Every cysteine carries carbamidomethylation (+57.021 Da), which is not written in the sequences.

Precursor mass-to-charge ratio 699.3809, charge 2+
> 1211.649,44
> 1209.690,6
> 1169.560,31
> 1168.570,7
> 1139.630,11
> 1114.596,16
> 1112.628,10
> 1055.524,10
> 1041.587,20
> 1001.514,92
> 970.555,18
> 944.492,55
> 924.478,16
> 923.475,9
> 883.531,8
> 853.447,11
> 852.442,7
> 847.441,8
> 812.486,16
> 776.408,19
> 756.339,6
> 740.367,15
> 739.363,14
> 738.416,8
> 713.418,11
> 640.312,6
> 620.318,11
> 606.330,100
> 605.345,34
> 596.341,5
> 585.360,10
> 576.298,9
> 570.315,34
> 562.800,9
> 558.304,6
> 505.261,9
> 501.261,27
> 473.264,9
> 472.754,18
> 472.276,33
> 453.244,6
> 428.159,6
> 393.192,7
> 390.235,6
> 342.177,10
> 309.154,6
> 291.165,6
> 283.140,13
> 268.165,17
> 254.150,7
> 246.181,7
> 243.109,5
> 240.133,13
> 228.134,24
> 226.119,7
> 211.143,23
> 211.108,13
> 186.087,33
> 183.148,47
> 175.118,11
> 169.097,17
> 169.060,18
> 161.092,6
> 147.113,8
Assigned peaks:
| m/z | ion |
|---|---|
| 147.11 | y1 |
| 161.09 | a2 |
| 246.18 | y2 |
| 472.28 | y4 |
| 585.36 | y5 |
| 596.34 | y12-18^2+ |
| 605.35 | y12^2+ |
| 713.42 | y6 |
| 812.49 | y7 |
| 883.53 | y8 |
| 970.56 | y9 |
| 1041.59 | y10 |
| 1112.63 | y11 |
| 1209.69 | y12 |
Best hit: STPAASAVQIPEVK, near certain
Chemical formula: C61H104N16O21
Error: -6.4 ppm
Explained intensity: 17%
Backbone bonds with an ion: 11 of 13
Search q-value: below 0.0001
Observed mass: 1396.747 Da
Residues whose order the peaks leave open: S1-T2, P11-E12
Likely co-fragmented peptide: GQPLGPAGVQVSMR (2+, m/z 698.87): y1 175.12, b2 186.09, b3 283.14, y3 393.19, b5 453.24, y5 620.32, y7 776.41, y8 847.44, y9 944.49, y10 1001.51, y11 1114.60, y12 1211.65

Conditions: The sample under study is from Cricetulus griseus. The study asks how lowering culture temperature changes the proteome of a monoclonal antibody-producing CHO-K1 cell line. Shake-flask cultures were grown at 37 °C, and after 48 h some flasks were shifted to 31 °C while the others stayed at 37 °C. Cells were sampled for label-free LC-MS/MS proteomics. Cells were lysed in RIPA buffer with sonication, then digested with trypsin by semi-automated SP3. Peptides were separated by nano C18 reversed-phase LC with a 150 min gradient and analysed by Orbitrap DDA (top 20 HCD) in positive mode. The sample: strain: CHO-K1 (monoclonal antibody producing); material: cells; medium: SFM-II; treatment: temperature shift to 31 °C. The peptides come from proteins digested with trypsin. Measured on Orbitrap Eclipse (HCD).